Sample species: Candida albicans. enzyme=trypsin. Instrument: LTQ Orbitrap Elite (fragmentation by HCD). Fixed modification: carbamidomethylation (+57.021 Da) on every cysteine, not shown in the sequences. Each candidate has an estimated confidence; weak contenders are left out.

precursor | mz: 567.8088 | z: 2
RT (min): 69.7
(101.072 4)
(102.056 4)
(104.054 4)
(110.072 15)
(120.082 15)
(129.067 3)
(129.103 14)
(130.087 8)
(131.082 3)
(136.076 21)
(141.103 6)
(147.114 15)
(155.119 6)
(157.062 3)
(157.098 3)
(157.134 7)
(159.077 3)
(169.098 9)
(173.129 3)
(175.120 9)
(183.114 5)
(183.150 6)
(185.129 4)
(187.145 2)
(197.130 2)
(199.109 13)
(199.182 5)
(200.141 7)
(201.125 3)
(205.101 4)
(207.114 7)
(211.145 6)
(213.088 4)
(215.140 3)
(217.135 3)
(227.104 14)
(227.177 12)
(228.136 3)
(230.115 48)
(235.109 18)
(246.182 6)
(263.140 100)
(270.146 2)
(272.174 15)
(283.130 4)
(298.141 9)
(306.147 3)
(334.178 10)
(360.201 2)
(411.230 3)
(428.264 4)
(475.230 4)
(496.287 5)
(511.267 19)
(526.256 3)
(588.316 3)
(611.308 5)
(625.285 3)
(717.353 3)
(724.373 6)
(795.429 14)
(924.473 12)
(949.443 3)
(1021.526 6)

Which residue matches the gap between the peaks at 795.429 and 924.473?
The residue mass of glutamate (E) is 129.043, which matches the gap of 129.044.

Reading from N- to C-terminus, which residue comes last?
Residue: lysine (K).

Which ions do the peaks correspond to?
{"y1": 147.114, "y2": 246.182, "y5": 611.308, "y7": 795.429, "y8": 924.473, "y9": 1021.526, "y9^2+": 511.267, "b2": 211.145, "b4": 411.230, "y1-H2O": 129.103, "y1-NH3": 130.087, "a2": 183.150, "internal PEA": 298.141, "internal PEAID": 526.256, "imm. E": 102.056, "imm. Y": 136.076}

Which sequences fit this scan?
{"IPEAIDSYVK": "99%"}

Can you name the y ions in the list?
y1, y2, y5, y7, y8 and y9.

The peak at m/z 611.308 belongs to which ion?
m/z 611.308 is labelled y5, which refers to the last 5 residues (DSYVK), charge 1+.

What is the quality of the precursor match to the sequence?
Theoretical m/z = 567.8057, thus error = +5.5 ppm.

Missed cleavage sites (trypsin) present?
Count: 0.